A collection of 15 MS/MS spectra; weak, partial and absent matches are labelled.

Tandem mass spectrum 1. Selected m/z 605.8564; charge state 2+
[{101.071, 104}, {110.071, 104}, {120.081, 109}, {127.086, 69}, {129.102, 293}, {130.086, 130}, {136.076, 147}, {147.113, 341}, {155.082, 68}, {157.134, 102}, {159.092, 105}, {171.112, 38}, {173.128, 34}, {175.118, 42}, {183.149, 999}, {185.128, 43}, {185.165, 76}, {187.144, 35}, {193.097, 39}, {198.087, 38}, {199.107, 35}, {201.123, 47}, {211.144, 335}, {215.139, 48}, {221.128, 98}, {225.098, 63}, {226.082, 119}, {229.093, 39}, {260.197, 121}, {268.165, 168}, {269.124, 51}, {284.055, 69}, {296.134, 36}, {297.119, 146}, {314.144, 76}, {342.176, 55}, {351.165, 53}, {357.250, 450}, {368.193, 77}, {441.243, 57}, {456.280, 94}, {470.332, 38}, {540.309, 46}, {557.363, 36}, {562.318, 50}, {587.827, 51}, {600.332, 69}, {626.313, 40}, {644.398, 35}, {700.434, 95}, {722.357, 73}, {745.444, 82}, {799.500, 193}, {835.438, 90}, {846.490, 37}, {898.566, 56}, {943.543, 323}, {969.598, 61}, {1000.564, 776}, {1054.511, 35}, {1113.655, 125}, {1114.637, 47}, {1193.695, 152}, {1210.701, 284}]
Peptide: PLGPTTSSLPLK - 99%
Mods: none | Calculated monoisotopic mass: 1209.6969 Da | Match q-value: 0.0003
Peaks accounted for:
- internal-GP-CO, 127.086
- y1-H2O, 129.102
- y1-NH3, 130.086
- y1, 147.113
- internal-GP, 155.082
- internal-LG, 171.112
- internal-SL-CO, 173.128
- a2, 183.149
- internal-PT, 199.107
- internal-SL, 201.123
- b2, 211.144
- y2, 260.197
- b3, 268.165
- y3, 357.250
- y4, 470.332
- y5, 557.363
- y6, 644.398
- y7, 745.444
- y8, 846.490
- y9, 943.543
- y10, 1000.564
- y11, 1113.655
- precursor, 1210.701

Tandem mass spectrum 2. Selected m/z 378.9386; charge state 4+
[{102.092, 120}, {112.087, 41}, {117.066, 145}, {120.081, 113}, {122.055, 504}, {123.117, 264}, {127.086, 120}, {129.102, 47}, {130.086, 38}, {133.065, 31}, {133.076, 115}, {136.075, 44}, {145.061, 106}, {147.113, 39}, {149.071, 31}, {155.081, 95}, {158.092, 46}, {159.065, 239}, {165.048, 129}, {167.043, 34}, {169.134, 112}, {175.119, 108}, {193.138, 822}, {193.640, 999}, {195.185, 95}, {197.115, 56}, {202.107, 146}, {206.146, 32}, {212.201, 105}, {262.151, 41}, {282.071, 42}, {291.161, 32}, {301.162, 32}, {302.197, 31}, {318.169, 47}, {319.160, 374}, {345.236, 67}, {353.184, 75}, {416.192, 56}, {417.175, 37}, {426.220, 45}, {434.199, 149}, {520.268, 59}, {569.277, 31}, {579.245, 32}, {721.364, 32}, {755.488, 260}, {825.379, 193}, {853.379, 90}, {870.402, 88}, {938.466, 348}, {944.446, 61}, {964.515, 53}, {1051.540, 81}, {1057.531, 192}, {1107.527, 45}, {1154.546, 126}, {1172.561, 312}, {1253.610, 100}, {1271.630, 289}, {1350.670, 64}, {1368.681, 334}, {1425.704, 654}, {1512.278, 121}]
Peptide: unknown

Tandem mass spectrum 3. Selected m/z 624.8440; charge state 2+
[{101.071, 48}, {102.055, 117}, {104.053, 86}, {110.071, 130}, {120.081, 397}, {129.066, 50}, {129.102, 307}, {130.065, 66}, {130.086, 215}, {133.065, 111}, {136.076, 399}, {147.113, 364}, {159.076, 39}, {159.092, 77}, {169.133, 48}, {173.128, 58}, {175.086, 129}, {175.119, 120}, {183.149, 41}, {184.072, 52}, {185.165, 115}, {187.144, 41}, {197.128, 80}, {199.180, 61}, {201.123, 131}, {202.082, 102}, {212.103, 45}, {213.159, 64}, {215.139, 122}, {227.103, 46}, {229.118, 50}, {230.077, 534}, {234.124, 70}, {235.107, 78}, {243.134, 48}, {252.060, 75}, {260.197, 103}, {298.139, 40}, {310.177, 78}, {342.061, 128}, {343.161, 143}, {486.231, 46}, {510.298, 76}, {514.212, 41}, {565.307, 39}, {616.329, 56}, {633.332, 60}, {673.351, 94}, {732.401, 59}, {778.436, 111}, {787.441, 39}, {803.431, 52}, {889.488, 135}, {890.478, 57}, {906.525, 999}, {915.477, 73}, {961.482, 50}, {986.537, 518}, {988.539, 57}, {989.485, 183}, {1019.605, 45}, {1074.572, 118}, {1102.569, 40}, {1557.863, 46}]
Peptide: NDIPEITLALK with a sodium ion in place of a proton (+21.982 Da); the site is not settled - 40%
Peaks accounted for:
- y1-H2O, 129.102
- y1-NH3, 130.086
- y1, 147.113
- a2, 202.082
- b2, 230.077
- y2, 260.197
- b3, 343.161
- precursor-NH3²⁺, 616.329
- y8, 906.525
- b9, 989.485
- y9, 1019.605
- a10, 1074.572
- b10, 1102.569

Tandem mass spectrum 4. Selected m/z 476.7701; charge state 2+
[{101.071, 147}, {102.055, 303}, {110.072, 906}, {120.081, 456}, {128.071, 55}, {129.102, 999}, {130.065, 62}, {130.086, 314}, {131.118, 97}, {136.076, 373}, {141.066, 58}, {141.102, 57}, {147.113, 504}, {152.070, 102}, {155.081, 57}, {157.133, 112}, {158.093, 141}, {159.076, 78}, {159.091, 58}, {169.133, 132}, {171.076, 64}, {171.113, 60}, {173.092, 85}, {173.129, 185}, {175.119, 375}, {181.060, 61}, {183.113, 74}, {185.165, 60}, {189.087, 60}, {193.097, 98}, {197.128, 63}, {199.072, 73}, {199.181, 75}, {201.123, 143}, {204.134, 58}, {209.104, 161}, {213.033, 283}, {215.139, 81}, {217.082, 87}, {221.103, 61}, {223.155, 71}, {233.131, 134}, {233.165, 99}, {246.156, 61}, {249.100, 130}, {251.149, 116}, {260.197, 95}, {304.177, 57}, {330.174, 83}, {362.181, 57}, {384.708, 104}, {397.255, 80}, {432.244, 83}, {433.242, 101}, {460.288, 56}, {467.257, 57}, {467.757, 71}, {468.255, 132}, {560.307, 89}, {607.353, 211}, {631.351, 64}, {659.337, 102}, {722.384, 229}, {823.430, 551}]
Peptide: KTDFITAR with an M+1 precursor - 99%
Mods: none | Calculated monoisotopic mass: 950.5185 Da | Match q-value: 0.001
Peaks accounted for:
- imm(F), 120.081
- y1-NH3, 158.093
- y1, 175.119
- y2, 246.156
- y5²⁺, 304.177
- y3-NH3, 330.174
- internal-FITA, 433.242
- y4, 460.288
- precursor-H2O²⁺, 467.257
- precursor-NH3²⁺, 467.757
- precursor-NH3²⁺ isotope, 468.255
- y5, 607.353
- y6, 722.384
- y7, 823.430

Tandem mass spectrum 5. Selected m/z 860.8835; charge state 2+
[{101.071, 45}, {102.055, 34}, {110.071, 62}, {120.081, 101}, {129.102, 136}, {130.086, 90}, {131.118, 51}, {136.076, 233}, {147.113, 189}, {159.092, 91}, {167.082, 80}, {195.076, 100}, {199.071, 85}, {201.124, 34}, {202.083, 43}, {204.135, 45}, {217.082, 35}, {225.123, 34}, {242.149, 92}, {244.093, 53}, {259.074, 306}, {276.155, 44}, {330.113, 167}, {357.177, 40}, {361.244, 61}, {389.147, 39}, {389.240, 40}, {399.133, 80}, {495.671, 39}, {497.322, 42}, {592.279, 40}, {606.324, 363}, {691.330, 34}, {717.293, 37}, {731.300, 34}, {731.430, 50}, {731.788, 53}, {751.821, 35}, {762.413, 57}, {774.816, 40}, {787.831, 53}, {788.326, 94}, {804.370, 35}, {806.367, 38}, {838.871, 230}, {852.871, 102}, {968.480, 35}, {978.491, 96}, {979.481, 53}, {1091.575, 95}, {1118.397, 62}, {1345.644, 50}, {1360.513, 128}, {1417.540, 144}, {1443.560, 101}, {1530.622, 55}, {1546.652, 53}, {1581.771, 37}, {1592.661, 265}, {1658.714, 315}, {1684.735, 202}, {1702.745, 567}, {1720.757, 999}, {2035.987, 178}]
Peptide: NSYEETLDQLETLK with a calcium ion in place of two protons (+37.947 Da) (unlocalised) - 40%
Peaks accounted for:
- imm(Q), 101.071
- imm(E), 102.055
- y1-H2O, 129.102
- y1-NH3, 130.086
- imm(Y), 136.076
- y1, 147.113
- b2, 202.083
- y3, 361.244
- y6, 731.430
- b9, 1118.397
- b11, 1360.513
- b12-H2O, 1443.560
- precursor, 1720.757

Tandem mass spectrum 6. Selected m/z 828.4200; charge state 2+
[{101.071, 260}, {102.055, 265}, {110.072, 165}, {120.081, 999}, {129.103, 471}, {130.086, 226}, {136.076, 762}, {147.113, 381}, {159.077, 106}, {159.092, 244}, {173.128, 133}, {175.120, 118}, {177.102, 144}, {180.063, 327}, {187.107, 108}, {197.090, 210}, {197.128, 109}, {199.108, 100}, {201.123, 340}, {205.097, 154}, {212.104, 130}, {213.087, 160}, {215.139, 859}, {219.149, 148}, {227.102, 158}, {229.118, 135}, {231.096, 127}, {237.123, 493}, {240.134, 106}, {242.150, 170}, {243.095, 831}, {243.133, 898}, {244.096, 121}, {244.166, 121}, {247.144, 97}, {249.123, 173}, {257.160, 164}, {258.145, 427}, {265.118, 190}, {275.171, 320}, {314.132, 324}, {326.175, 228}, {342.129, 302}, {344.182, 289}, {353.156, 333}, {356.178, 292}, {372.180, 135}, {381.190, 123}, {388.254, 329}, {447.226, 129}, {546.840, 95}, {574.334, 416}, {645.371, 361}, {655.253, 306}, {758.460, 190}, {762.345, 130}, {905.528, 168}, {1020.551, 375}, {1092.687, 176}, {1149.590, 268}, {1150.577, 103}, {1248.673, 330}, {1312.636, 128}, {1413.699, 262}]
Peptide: IETYEDFLAWIQK - 99%
Mods: none | Calculated monoisotopic mass: 1654.8243 Da | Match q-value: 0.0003 | Termini: one end was not made by the enzyme
Peaks accounted for:
- imm(Q), 101.071
- imm(E), 102.055
- imm(F), 120.081
- y1-H2O, 129.103
- y1-NH3, 130.086
- imm(Y), 136.076
- y1, 147.113
- imm(W), 159.092
- internal-ET-H2O, 213.087
- a2, 215.139
- internal-ET, 231.096
- internal-TY-CO, 237.123
- internal-IQ, 242.150
- b2, 243.133
- y2-H2O, 257.160
- y2-NH3, 258.145
- internal-TY, 265.118
- y2, 275.171
- b3, 344.182
- y3, 388.254
- internal-DFLA, 447.226
- y4, 574.334
- y5, 645.371
- y6, 758.460
- y7, 905.528
- y8, 1020.551
- y9, 1149.590
- y11, 1413.699

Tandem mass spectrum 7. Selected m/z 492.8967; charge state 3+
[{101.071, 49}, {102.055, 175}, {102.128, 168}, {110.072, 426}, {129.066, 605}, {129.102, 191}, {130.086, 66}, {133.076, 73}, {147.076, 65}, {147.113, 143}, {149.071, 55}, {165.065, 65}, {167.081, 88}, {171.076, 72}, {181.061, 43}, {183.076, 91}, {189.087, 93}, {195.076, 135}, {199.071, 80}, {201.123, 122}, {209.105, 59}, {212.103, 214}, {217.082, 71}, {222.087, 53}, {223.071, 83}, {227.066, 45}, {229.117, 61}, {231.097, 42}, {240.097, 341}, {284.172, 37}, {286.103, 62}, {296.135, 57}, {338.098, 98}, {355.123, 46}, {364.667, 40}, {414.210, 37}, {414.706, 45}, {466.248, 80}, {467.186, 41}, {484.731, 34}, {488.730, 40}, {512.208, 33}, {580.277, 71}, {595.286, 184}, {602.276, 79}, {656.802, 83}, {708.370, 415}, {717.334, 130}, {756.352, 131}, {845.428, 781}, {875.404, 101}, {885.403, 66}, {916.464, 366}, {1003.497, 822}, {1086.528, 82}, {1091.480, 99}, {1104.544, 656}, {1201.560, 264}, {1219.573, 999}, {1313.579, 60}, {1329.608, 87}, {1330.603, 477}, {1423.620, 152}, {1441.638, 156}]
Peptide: EQDTSAHLERM(diox)K - 90%
Mods: dioxidation on M11 | Calculated monoisotopic mass: 1475.6675 Da | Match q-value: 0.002
Peaks accounted for:
- imm(Q), 101.071
- a1, 102.055
- imm(H), 110.072
- y1-H2O, 129.102
- y1-NH3, 130.086
- y1, 147.113
- internal-TS-H2O, 171.076
- internal-TS, 189.087
- internal-DT-H2O, 199.071
- internal-DT, 217.082
- b2-H2O, 240.097
- internal-SAH, 296.135
- b3-H2O, 355.123
- y6-H2O²⁺, 414.210
- y6-NH3²⁺, 414.706
- y3, 466.248
- y4, 595.286
- y5, 708.370
- y6, 845.428
- y7, 916.464
- y8, 1003.497
- y9-H2O, 1086.528
- y9, 1104.544
- y10-H2O, 1201.560
- y10, 1219.573
- y11-H2O, 1329.608
- y11-NH3, 1330.603

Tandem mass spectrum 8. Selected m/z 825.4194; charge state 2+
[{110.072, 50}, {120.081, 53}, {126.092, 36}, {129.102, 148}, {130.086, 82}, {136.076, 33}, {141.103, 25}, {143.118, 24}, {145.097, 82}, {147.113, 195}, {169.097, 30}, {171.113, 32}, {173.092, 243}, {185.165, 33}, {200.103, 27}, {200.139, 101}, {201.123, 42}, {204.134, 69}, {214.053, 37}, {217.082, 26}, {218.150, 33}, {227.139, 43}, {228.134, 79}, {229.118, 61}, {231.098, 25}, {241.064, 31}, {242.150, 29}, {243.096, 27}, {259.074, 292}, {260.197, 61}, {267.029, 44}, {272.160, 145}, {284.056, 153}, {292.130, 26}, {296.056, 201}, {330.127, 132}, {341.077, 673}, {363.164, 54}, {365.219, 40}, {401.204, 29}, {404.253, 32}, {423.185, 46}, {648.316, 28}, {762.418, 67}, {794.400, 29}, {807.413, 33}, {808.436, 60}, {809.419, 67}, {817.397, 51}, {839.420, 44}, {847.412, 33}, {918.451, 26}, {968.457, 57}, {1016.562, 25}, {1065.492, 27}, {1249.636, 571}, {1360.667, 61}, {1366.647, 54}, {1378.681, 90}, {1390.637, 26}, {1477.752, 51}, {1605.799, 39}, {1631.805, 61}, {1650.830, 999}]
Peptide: TAVEPALEGSPTAGSLK and a sodium ion in place of a proton (+21.982 Da), position not fixed by the fragments - 40%
Peaks accounted for:
- y1-H2O, 129.102
- y1-NH3, 130.086
- a2, 145.097
- y1, 147.113
- b2, 173.092
- y2, 260.197
- b3, 272.160
- b4, 401.204
- y4, 404.253
- y10, 968.457
- y13, 1249.636
- y14-H2O, 1360.667
- y14, 1378.681
- b15, 1390.637
- y15, 1477.752

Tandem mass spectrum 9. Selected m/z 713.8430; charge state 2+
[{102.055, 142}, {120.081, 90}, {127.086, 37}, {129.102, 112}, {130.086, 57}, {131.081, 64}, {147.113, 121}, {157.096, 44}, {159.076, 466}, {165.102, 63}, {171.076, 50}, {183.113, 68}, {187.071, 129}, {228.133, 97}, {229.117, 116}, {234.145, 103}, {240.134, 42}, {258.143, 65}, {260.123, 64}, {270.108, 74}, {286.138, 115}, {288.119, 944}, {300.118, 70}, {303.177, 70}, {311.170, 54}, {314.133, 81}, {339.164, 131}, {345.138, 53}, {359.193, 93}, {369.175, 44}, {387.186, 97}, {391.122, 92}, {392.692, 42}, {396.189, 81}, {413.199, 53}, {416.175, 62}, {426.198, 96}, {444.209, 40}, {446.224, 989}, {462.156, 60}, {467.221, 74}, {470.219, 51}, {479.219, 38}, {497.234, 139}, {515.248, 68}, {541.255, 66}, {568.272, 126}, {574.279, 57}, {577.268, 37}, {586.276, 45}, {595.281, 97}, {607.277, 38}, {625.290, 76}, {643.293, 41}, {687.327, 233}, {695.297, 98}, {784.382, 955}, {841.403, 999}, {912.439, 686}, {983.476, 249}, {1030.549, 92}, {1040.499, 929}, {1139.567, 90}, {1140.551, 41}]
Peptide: TGEVGAAGPP(ox)GAP(ox)GEK - 75%
Peaks accounted for:
- imm(E), 102.055
- y1-H2O, 129.102
- y1-NH3, 130.086
- a2, 131.081
- y1, 147.113
- internal-VG, 157.096
- b2, 159.076
- internal-P(ox)G, 171.076
- internal-GE, 187.071
- internal-VGA, 228.133
- internal-EV, 229.117
- y2-H2O, 258.143
- a3, 260.123
- b3-H2O, 270.108
- internal-GEV, 286.138
- b3, 288.119
- internal-P(ox)GE, 300.118
- internal-AGPP(ox), 339.164
- a4, 359.193
- b4-H2O, 369.175
- b4, 387.186
- y8²⁺, 392.692
- b5-H2O, 426.198
- b5, 444.209
- y4, 446.224
- b6-H2O, 497.234
- b6, 515.248
- b7-H2O, 568.272
- y6, 574.279
- b7, 586.276
- b8-H2O, 625.290
- y7, 687.327
- y8, 784.382
- y9, 841.403
- y10, 912.439
- y11, 983.476
- y12, 1040.499
- y13, 1139.567

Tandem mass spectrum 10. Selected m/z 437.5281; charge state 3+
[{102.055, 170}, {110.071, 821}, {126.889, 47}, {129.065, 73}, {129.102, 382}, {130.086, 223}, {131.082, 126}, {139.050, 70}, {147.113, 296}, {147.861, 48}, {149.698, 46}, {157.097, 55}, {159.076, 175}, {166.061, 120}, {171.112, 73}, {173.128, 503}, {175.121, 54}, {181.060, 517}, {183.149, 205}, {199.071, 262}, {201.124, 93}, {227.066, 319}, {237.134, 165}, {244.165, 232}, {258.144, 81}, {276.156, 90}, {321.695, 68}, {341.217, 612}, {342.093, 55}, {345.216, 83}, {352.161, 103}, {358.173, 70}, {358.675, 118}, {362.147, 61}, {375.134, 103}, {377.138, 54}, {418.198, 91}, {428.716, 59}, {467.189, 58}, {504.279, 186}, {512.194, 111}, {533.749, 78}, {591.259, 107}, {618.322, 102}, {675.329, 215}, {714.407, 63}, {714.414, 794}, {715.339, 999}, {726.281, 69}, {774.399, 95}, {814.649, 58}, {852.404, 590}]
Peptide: EDDVHP(ox)M(ox)NPPK - 75%
Peaks accounted for:
- a1, 102.055
- imm(H), 110.071
- y1-H2O, 129.102
- y1-NH3, 130.086
- y1, 147.113
- y3²⁺, 171.112
- b2-H2O, 227.066
- internal-VH, 237.134
- y2, 244.165
- y3, 341.217
- b3-H2O, 342.093
- internal-DVH, 352.161
- y6²⁺, 358.173
- internal-P(ox)M(ox)N, 375.134
- y7-NH3²⁺, 418.198
- internal-DDVH, 467.189
- internal-HP(ox)M(ox)N, 512.194
- y9²⁺, 533.749
- y10²⁺, 591.259
- y6, 715.339
- y7, 852.404

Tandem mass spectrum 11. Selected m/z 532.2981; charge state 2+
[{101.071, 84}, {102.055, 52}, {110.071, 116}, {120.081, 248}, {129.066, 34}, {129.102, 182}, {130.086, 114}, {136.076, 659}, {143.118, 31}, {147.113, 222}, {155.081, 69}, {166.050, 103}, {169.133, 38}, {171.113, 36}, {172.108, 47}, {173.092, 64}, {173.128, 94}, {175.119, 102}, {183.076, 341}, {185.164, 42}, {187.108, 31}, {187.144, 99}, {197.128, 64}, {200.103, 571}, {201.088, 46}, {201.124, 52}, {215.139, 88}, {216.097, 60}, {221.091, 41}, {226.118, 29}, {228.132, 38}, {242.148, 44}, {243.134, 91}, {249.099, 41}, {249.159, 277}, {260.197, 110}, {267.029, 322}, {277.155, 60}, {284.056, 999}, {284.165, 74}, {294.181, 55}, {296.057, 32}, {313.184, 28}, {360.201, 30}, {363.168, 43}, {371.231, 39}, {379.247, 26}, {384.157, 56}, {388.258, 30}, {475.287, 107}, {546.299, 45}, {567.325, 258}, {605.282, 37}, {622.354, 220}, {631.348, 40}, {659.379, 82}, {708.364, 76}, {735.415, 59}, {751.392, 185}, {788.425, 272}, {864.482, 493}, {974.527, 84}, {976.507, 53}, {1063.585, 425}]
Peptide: AQLEFSQIK - 90%
Mods: none | Calculated monoisotopic mass: 1062.5710 Da | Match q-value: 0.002
Peaks accounted for:
- imm(Q), 101.071
- imm(E), 102.055
- imm(F), 120.081
- y1-H2O, 129.102
- y1-NH3, 130.086
- y1, 147.113
- a2, 172.108
- b2-NH3, 183.076
- b2, 200.103
- y2, 260.197
- b3, 313.184
- internal-FSQ, 363.168
- y3-NH3, 371.231
- y3, 388.258
- y4, 475.287
- y5, 622.354
- y6, 751.392
- y7, 864.482
- y8-H2O, 974.527

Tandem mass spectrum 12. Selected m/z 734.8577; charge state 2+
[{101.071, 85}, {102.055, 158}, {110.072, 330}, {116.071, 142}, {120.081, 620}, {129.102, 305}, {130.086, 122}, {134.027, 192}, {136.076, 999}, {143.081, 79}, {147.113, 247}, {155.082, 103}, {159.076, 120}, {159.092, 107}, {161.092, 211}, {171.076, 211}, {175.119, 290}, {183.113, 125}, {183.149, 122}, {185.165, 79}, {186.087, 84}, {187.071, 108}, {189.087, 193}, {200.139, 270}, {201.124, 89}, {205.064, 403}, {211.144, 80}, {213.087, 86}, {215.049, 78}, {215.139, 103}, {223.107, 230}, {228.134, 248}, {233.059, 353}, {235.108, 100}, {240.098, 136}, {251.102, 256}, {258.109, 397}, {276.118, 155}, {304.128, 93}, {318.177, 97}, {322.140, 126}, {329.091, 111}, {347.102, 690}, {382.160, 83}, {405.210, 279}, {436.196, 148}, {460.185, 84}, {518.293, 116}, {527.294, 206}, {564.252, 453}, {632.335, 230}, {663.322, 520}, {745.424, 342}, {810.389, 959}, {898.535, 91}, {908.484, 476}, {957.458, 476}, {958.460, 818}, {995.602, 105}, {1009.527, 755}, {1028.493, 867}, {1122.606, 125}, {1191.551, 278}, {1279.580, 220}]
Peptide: C(cam)AN(deam)LTYLNLSGNK - 50%
Peaks accounted for:
- y1-H2O, 129.102
- y1-NH3, 130.086
- imm(Y), 136.076
- y1, 147.113
- y3, 318.177
- b3-H2O, 329.091
- b3, 347.102
- y4, 405.210
- b4, 460.185
- y5, 518.293
- y6, 632.335
- y7, 745.424
- y8, 908.484
- y9, 1009.527
- y10, 1122.606

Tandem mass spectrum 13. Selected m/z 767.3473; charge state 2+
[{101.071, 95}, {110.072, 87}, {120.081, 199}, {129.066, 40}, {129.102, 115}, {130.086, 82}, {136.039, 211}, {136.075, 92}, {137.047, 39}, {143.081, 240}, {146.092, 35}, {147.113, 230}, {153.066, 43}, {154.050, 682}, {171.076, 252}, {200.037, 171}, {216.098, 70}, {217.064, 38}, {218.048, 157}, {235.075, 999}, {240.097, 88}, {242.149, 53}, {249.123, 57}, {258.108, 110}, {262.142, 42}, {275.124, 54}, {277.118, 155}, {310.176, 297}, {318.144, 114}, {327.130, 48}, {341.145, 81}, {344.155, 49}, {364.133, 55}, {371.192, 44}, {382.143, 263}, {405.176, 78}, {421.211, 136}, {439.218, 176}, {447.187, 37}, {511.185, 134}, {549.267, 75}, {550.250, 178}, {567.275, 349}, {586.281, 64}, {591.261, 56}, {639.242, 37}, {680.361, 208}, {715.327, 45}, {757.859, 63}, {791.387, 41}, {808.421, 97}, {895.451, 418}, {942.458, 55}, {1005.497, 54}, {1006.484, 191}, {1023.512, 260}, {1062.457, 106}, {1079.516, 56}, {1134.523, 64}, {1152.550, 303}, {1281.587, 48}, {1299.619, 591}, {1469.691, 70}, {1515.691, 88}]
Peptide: SM(ox)FEQSQIQEYK - 99%
Mods: oxidation on M2 | Calculated monoisotopic mass: 1532.6817 Da | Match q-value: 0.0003 | Termini: one end was not made by the enzyme
Peaks accounted for:
- imm(Q), 101.071
- imm(F), 120.081
- y1-H2O, 129.102
- y1-NH3, 130.086
- imm(Y), 136.075
- y1, 147.113
- b2-CH4SO, 171.076
- internal-QS, 216.098
- b2-H2O, 217.064
- b2, 235.075
- internal-EQ-H2O, 240.097
- internal-QI, 242.149
- internal-FE-CO, 249.123
- internal-EQ, 258.108
- internal-FE, 277.118
- y2, 310.176
- b3-CH4SO, 318.144
- internal-QSQ, 344.155
- b3-H2O, 364.133
- internal-IQE, 371.192
- b3, 382.143
- internal-FEQ, 405.176
- y3-H2O, 421.211
- y3, 439.218
- b4-CH4SO, 447.187
- b4, 511.185
- y4-H2O, 549.267
- y4-NH3, 550.250
- y4, 567.275
- b5, 639.242
- y5, 680.361
- y6-NH3, 791.387
- y6, 808.421
- y7, 895.451
- y8-H2O, 1005.497
- y8-NH3, 1006.484
- y8, 1023.512
- y9, 1152.550
- y10, 1299.619

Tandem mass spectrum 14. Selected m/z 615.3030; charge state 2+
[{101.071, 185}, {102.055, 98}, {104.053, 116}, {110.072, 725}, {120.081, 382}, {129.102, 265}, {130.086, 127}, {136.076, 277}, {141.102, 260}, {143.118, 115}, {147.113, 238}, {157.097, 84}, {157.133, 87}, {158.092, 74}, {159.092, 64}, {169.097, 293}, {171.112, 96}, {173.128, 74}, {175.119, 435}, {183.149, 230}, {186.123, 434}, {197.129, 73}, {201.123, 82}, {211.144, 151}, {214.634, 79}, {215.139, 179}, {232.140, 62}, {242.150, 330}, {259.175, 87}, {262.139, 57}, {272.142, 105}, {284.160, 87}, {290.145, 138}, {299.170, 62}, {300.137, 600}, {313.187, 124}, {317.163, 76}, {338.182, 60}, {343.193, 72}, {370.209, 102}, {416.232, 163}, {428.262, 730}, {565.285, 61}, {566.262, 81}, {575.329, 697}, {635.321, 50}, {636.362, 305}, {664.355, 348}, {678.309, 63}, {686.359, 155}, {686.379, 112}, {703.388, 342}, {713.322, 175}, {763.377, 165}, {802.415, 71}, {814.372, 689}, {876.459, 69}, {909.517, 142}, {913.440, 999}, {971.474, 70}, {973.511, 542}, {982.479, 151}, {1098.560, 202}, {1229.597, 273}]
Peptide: MK(cam)VTFFEDR - 75%
Peaks accounted for:
- imm(E), 102.055
- imm(M), 104.053
- imm(F), 120.081
- y1-NH3, 158.092
- y1, 175.119
- y2, 290.145
- b2-NH3, 300.137
- b2, 317.163
- b3, 416.232
- y4, 566.262
- b5, 664.355
- y5, 713.322
- y6, 814.372
- y7, 913.440
- y8, 1098.560
- precursor, 1229.597

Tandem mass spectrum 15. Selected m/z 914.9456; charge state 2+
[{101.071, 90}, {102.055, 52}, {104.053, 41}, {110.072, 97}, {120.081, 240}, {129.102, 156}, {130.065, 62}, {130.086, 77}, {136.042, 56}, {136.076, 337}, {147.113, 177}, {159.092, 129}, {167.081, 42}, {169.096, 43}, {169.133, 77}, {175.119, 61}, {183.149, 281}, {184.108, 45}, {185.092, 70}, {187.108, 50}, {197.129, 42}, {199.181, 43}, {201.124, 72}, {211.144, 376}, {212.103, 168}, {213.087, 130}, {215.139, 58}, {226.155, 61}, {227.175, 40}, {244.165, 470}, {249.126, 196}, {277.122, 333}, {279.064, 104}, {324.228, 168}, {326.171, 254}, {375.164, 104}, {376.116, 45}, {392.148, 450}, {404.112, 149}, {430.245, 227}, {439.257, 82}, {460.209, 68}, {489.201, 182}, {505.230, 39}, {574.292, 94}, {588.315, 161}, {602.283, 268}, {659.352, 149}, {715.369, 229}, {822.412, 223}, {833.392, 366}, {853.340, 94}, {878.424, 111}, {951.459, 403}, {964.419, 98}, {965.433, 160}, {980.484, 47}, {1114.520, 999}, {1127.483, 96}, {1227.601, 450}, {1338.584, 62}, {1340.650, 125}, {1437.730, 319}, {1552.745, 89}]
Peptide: LM(diox)DPLLYEYAGTWPK - 85%
Mods: dioxidation on M2 | Calculated monoisotopic mass: 1827.8753 Da | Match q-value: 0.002
Peaks accounted for:
- imm(E), 102.055
- imm(M), 104.053
- y1-H2O, 129.102
- y1-NH3, 130.086
- imm(Y), 136.076
- y1, 147.113
- imm(W), 159.092
- internal-PL-CO, 183.149
- internal-DP-CO, 185.092
- internal-LL-CO, 199.181
- internal-PL, 211.144
- internal-DP, 213.087
- y2-H2O, 226.155
- internal-LL, 227.175
- y2, 244.165
- a2, 249.126
- b2, 277.122
- internal-M(diox)D, 279.064
- internal-PLL, 324.228
- internal-DPL, 326.171
- internal-M(diox)DP, 376.116
- b3, 392.148
- y3, 430.245
- internal-DPLL, 439.257
- b4, 489.201
- a5, 574.292
- y5, 588.315
- b5, 602.283
- y6, 659.352
- b6, 715.369
- y7, 822.412
- b7, 878.424
- y8, 951.459
- y9, 1114.520
- y10, 1227.601
- y12, 1437.730

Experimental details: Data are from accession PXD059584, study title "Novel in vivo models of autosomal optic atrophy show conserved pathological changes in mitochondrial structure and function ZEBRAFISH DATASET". Source organism: Danio rerio. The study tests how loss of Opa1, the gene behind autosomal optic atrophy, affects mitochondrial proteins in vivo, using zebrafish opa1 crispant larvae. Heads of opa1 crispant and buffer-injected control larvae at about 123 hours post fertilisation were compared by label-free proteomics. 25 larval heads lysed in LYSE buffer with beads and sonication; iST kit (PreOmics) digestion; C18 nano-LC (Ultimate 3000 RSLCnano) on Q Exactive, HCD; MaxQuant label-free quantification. Digestion protease: trypsin. Note that the instrument was Q Exactive. Where isotope peaks gave a fragment's charge, it was converted to its singly charged m/z.